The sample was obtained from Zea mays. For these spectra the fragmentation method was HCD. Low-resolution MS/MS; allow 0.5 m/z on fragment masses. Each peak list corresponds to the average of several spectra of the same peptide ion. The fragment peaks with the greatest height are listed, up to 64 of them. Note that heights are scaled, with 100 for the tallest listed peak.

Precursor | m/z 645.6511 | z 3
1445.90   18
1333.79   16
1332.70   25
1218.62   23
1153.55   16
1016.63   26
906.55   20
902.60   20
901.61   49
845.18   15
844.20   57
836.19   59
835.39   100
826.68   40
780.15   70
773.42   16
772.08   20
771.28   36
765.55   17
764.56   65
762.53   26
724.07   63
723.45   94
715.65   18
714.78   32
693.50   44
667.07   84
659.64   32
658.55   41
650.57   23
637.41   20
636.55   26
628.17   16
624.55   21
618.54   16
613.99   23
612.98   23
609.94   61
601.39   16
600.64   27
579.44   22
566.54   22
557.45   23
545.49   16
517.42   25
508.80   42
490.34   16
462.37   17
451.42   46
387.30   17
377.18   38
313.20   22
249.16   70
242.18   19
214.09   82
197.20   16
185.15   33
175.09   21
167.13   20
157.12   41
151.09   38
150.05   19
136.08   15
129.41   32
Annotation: 579.44 y4, 693.50 y5 +N, 764.56 y6 +A, 901.61 y7 +H, 1016.63 y8 +D, 508.80 y8^2, 566.54 y9^2 +D, 1218.62 y10 +S, 609.94 y10^2, 1332.70 y11 +N, 667.07 y11^2, 1445.90 y12 +L, 723.45 y12^2, 780.15 y13^2 +I, 844.20 y14^2 +Q, 249.16 b2 +TM(ox), 377.18 b3 +Q, 490.34 b4 +I, 1153.55 b10-18, 612.98 b11-18^2, 451.42 b8-18^2 or y7^2, 136.08 imm(Y), 765.55 y6 isotope, 902.60 y7 isotope, 1333.79 y11 isotope
Candidates:
  TM(ox)QILNSDDHANYLRK (0.99)
Molecular formula: C81H131N25O28S
Theoretical neutral mass: 1933.9316 Da
Share of listed intensity explained: 46%
Bonds covered: 11 of 15
Stretches of unproven order: T1-M2, Y13-K16